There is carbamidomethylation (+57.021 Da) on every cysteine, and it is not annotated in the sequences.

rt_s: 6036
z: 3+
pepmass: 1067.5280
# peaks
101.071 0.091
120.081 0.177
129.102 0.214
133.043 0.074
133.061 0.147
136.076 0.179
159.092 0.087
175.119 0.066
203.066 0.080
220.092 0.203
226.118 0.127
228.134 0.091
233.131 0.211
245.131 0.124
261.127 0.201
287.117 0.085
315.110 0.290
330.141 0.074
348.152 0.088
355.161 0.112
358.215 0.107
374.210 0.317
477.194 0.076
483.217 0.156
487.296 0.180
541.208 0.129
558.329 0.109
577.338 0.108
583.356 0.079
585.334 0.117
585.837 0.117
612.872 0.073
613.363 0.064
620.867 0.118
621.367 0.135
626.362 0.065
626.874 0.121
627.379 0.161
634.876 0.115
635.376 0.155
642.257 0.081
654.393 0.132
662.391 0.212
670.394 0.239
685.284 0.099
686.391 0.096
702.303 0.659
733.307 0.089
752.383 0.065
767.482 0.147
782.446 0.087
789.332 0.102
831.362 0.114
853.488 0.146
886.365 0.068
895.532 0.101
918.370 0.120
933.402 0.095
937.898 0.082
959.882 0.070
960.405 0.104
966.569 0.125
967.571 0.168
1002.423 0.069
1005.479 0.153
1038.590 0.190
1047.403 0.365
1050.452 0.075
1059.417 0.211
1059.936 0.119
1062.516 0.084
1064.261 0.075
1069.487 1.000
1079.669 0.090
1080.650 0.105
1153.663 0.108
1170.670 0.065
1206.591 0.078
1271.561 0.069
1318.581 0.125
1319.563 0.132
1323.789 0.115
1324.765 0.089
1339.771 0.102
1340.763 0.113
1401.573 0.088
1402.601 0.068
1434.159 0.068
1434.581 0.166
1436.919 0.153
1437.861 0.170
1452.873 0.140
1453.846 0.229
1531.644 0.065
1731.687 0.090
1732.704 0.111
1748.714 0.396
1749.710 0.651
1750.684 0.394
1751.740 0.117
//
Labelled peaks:
133.061 → y1
220.092 → y2
348.152 → y3
477.194 → y4
702.303 → y6
831.362 → y7
960.405 → y8
1434.581 → y12
1748.714 → y15
261.127 → b2
374.210 → b3
487.296 → b4
558.329 → b5
686.391 → b6
585.334 → b12^2
634.876 → b13^2
1339.771 → b14
670.394 → b14^2
1452.873 → b15
203.066 → y2-NH3
330.141 → y3-H2O
685.284 → y6-NH3
1319.563 → y11-H2O
1731.687 → y15-NH3
853.488 → b8-H2O
626.362 → b13-NH3^2
233.131 → a2
228.134 → int GVA
315.110 → int PGC
355.161 → int EPQ
483.217 → int PQEQ
541.208 → int PGCPE
642.257 → int PGCPET
733.307 → int PETFEE
101.071 → imm(Q)
120.081 → imm(F)
133.043 → imm(C(cam))
585.837 → b12^2 M+1
635.376 → b13^2 M+1
1732.704 → y15-NH3 M+1
1749.710 → y15 M+1
Plausible peptides: {"M(ox)IIIAQGKGALGVAIPGCPETFEEPQEQSN": "99%"}
Mods: oxidation on M1 | Formula: C138H222N36O47S2 | Mass error: +2.9 ppm | Bonds covered: 17 of 29 | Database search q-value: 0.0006 | Precursor neutral mass: 3199.562 Da | Cleavage: one end was not made by the enzyme

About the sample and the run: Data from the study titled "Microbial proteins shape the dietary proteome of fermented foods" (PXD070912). Conditions of this sample: material: tempeh; extract: SDS lysate, S-Trap tryptic peptides. Proteolysis was carried out with trypsin. Fragmentation by HCD; spectra measured on Orbitrap Exploris 480.